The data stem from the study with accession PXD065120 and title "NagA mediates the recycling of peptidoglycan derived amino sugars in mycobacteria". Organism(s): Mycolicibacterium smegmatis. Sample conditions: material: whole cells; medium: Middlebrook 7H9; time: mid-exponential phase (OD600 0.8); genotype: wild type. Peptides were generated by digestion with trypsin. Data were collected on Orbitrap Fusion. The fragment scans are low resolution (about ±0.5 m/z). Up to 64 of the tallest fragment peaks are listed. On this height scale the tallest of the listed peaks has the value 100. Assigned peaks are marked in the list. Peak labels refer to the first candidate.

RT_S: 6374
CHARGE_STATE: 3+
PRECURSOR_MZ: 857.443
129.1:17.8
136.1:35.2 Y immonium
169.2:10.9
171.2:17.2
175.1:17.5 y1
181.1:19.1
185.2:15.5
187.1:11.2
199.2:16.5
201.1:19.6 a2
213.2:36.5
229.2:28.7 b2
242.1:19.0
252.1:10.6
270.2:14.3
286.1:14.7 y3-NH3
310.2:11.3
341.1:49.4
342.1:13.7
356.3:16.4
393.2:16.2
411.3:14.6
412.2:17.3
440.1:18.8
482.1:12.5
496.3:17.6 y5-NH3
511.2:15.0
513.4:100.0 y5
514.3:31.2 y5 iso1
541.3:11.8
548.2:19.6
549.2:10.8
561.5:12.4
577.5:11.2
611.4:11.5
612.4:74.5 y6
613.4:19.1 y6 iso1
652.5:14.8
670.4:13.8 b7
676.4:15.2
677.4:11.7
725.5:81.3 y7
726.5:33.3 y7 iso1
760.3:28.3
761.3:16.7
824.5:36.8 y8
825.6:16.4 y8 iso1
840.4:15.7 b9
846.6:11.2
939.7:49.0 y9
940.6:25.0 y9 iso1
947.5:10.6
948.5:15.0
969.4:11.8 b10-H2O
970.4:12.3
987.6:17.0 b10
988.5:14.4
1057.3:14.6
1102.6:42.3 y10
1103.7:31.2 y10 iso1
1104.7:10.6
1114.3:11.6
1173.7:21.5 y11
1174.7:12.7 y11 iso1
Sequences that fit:
* VETPAGDVAFPDPTAYDVIVPLGAR: 99%
Modified residues: none; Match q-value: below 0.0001; Observed mass: 2569.307 Da; Residues whose order the peaks leave open: V1-E2, T3-D7, V8-A9, P11-T14, P21-A24